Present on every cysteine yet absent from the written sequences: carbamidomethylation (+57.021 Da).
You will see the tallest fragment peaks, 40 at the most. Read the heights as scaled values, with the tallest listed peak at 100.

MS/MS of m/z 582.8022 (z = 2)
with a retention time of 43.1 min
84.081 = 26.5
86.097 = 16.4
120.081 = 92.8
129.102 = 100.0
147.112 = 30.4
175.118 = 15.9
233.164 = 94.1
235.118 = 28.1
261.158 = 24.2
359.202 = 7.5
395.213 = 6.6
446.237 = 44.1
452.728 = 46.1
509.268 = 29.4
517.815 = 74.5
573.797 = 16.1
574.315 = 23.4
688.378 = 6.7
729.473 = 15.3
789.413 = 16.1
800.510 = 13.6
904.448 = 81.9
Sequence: FLDTNKSPSR [0.99]
Modified residues: none
Cleavages seen: 7 of 9
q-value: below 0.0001
Observed mass: 1163.590 Da
Peak identities:
| m/z | ion |
|---|---|
| 233.164 | a2 |
| 120.081 | immonium F |
| 904.448 | y8 |
| 452.728 | y8^2+ |
| 446.237 | y4 |
| 509.268 | y9^2+ |
| 84.081 | immonium K-17 |
| 261.158 | b2 |
| 86.097 | immonium L/I |
| 573.797 | precursor-18^2+ |
| 789.413 | y7 |
| 175.118 | y1 |
| 359.202 | y3 |
| 688.378 | y6 |
| 395.213 | y7^2+ |

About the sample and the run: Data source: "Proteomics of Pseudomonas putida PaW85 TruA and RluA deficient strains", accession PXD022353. The specimen is from Pseudomonas putida KT2440. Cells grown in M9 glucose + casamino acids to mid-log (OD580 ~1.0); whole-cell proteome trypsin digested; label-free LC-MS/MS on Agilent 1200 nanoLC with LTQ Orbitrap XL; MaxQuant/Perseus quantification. The sample: strain: PaW85 (KT2440 isogenic); material: whole cells; genotype: rluA deletion; medium: M9 glucose + casamino acids; time: mid-log phase. Digestion enzyme: trypsin. The spectra were recorded on LTQ Orbitrap XL.